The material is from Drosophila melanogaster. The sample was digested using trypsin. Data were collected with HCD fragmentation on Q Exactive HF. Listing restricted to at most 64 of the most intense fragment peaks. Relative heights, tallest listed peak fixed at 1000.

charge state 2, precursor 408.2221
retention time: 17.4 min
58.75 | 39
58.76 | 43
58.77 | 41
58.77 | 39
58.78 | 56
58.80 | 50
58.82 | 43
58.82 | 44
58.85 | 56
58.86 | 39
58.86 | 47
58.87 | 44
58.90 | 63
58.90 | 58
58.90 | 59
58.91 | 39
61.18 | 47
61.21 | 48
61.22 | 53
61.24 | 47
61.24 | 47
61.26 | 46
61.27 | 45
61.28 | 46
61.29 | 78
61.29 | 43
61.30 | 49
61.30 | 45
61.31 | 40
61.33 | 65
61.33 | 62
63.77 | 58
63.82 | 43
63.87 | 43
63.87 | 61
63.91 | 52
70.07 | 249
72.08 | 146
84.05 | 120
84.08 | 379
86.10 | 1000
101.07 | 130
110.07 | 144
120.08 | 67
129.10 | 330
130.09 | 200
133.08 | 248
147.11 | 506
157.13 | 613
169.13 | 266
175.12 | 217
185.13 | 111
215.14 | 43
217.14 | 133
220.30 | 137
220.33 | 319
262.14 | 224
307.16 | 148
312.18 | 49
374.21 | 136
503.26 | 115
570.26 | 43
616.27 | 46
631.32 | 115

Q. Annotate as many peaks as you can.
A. y1 +R = 175.12, y3 +AQ = 374.21, y4 +E = 503.26, y5 +Q = 631.32, b2 +AI = 185.13, y5-H2O²⁺ = 307.16, a2 = 157.13, imm E-H2O = 84.05, imm L/I = 86.10, imm Q = 101.07

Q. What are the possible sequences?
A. AIQEAQR, probability 0.90

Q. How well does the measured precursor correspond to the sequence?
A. Referenced to the computed m/z of 408.2221, the error is -0.1 ppm.

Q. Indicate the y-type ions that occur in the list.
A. y1, y3, y4 and y5.